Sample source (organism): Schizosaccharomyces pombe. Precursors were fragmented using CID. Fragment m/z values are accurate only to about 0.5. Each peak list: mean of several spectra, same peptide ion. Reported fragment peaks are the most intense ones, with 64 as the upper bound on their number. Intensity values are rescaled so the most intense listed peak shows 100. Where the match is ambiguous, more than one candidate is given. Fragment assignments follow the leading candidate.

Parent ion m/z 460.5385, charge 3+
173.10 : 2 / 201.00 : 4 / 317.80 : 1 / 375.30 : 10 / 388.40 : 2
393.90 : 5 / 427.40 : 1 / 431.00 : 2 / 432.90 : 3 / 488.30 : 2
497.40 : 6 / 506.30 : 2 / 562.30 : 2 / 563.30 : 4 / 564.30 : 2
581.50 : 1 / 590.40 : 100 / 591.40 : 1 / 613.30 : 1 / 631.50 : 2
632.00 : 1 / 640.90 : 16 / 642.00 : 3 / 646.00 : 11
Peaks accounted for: 375.30 -> y6 2+; 432.90 -> y7 2+; 497.40 -> y8 2+; 590.40 -> y9 2+; 393.90 -> y9 3+; 640.90 -> y10 2+; 201.00 -> b2; 173.10 -> a2
Suggested sequence: VTWEDDKGNC(+57.02)R (almost certain, 99%)
Mods: carbamidomethylation on C10
Explained intensity: 79%
Cleavages seen: 5 of 10
Order not shown by the fragments: D6-R11